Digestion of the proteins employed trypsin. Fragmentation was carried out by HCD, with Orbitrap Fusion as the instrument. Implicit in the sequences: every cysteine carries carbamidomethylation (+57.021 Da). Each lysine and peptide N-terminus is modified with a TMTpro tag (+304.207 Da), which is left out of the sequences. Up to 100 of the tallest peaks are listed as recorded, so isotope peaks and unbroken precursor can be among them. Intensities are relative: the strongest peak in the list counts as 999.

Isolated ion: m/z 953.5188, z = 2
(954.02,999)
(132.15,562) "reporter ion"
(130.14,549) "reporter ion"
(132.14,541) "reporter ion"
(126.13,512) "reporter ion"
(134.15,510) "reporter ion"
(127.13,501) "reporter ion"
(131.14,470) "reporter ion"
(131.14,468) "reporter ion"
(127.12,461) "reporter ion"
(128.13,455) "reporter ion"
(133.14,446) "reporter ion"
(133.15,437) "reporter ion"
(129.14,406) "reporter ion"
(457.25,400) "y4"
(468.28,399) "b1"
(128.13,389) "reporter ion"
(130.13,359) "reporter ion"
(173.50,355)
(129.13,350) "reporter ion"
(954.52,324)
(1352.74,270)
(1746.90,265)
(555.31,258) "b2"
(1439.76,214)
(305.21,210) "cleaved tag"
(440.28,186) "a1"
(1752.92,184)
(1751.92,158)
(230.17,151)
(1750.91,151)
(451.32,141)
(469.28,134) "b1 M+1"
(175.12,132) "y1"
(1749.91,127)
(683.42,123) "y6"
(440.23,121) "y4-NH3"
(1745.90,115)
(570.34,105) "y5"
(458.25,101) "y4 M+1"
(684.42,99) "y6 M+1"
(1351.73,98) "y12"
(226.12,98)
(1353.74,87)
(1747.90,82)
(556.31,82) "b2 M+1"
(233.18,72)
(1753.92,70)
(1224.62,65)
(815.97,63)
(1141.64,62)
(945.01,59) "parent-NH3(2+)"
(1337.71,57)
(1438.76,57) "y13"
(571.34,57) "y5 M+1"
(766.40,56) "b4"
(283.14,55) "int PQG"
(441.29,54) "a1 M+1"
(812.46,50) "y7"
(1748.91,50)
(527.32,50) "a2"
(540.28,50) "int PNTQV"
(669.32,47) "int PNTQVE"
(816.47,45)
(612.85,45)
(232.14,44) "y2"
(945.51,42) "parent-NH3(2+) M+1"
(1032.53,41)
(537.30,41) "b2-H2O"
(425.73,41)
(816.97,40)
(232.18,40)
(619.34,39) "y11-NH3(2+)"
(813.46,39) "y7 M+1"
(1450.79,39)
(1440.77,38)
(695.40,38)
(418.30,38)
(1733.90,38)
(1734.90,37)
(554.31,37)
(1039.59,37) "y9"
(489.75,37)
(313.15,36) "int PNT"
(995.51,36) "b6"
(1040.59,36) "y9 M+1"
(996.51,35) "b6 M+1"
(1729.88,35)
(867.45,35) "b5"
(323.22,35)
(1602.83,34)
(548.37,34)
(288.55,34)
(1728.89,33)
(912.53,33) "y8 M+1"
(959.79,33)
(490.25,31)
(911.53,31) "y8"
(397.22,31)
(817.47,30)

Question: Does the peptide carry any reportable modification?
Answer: No.

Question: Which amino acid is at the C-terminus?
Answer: That is arginine (R).

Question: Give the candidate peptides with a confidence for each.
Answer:
#1 YSPNTQVEILPQGR (prob. 99%)

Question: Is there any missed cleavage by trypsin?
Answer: The peptide contains none.